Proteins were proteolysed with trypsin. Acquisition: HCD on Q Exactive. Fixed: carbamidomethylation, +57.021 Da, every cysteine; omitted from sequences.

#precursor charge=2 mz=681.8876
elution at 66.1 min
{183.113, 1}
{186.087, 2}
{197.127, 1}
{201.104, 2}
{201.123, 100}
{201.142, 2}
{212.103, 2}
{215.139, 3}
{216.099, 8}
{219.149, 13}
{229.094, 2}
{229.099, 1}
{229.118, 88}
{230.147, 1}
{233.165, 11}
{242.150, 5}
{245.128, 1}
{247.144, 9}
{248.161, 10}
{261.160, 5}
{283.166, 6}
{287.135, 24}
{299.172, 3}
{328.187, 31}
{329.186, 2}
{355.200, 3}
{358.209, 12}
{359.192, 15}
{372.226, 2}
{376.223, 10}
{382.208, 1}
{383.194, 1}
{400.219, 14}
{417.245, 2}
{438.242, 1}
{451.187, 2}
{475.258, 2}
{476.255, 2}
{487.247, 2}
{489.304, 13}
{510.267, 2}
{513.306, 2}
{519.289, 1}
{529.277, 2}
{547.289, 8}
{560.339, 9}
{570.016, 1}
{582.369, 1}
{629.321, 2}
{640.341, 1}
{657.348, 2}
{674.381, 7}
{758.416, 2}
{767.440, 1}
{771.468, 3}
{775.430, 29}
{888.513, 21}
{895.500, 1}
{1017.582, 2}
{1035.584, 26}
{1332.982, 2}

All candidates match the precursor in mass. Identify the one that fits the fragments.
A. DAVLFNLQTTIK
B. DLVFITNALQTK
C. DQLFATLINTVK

B, that is, DLVFITNALQTK. Matched ions (b and y): 0 for A, 11 for B and 1 for C.

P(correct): 99%
What each peak is:
mz,ion
248.161,y2 +TK
376.223,y3 +Q
489.304,y4 +L
560.339,y5 +A
674.381,y6 +N
775.430,y7 +T
888.513,y8 +I
1035.584,y9 +F
229.118,b2 +DL
328.187,b3 +V
475.258,b4 +F
230.147,y2-H2O
358.209,y3-H2O
359.192,y3-NH3
657.348,y6-NH3
329.186,y6-NH3^2
1017.582,y9-H2O
201.123,a2
186.087,internal NA
197.127,internal IT-H2O
215.139,internal IT
216.099,internal TN
219.149,internal VF-CO
233.165,internal FI-CO
242.150,internal LQ
247.144,internal VF
261.160,internal FI
287.135,internal TNA
299.172,internal NAL
400.219,internal ITNA